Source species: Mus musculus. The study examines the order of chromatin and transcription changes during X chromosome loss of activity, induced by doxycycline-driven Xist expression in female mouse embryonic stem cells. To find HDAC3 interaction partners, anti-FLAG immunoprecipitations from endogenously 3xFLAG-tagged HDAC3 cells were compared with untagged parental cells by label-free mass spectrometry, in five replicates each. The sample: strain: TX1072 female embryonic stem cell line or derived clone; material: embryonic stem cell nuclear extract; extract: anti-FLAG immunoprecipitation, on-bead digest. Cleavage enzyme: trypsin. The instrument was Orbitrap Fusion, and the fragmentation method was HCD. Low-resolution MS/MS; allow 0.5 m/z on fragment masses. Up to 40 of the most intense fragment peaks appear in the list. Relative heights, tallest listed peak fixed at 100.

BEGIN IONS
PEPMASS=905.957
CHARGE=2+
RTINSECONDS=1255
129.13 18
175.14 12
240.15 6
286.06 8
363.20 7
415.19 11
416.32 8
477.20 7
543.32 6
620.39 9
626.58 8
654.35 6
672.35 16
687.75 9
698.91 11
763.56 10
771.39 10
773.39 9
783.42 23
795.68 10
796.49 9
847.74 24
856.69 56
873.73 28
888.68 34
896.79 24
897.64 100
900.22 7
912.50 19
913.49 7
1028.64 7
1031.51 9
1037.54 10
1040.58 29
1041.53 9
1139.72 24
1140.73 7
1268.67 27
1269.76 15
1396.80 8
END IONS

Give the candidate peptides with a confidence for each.
1. NGNEKEVKEYAQVFR (prob. 99%)

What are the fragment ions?
y1 175.14, b3 286.06, b4 415.19, b5 543.32, y5 620.39, b6-H2O 654.35, b6 672.35, y11^2 698.91, y12^2 763.56, b7 771.39, y6 783.42, p-H2O^2 896.79, y7 912.50, y7 iso1 913.49, b9 1028.64, y8 1040.58, y8 iso1 1041.53, y9 1139.72, y9 iso1 1140.73, y10 1268.67, y10 iso1 1269.76, y11 1396.80

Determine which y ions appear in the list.
y1, y5, y6, y7, y8, y9, y10, y11 and y12.

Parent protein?
Catenin alpha-1 (Ctnna1, P26231), residues 410 to 424.

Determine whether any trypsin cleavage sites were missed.
2 in total, after K5 and K8.